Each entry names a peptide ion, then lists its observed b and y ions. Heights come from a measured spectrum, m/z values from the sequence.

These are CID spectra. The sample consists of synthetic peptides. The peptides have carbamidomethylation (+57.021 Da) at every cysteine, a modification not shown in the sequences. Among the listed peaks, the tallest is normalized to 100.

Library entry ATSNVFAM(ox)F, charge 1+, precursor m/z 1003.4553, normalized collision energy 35
313.122	10	y(2)
374.167	2	b(4)
384.159	11	y(3)
473.235	13	b(5)
531.227	63	y(4)
620.304	38	b(6)
630.296	18	y(5)
691.341	51	b(7)
744.339	11	y(6)
831.371	20	y(7)
838.376	100	b(8)
932.418	4	y(8)

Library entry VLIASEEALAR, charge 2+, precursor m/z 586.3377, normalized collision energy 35
175.119	10	y(1)
213.160	32	b(2)
246.156	25	y(2)
280.164	1	y(5)²⁺
326.244	28	b(3)
359.240	24	y(3)
388.201	5	y(7)²⁺
397.281	20	b(4)
423.719	1	y(8)²⁺
430.277	20	y(4)
480.261	49	y(9)²⁺
484.313	12	b(5)
536.803	15	y(10)²⁺
559.320	37	y(5)
613.356	9	b(6)
688.362	29	y(6)
742.398	13	b(7)
775.394	83	y(7)
813.435	22	b(8)
846.432	100	y(8)
926.519	30	b(9)
959.516	96	y(9)
997.556	19	b(10)
1072.600	2	y(10)

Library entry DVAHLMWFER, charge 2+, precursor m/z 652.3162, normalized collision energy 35
215.103	4	b(2)
286.140	2	b(3)
304.162	4	y(2)
423.199	30	b(4)
451.230	15	y(3)
500.739	3	b(8)²⁺
509.750	82	y(7)²⁺
536.283	48	b(5)
545.269	70	y(8)²⁺
594.803	28	y(9)²⁺
637.309	42	y(4)
667.323	15	b(6)
768.350	100	y(5)
853.403	11	b(7)
881.434	91	y(6)
1000.471	6	b(8)
1018.493	21	y(7)
1089.530	14	y(8)
1129.514	8	b(9)

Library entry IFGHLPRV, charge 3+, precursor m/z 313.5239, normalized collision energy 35
118.086	2	y(1)
186.124	1	y(3)²⁺
228.124	4	b(4)²⁺
242.666	8	y(4)²⁺
261.160	10	b(2)
274.187	5	y(2)
284.666	16	b(5)²⁺
339.706	68	y(6)²⁺
371.240	22	y(3)
413.240	100	y(7)²⁺
455.240	10	b(4)
484.324	4	y(4)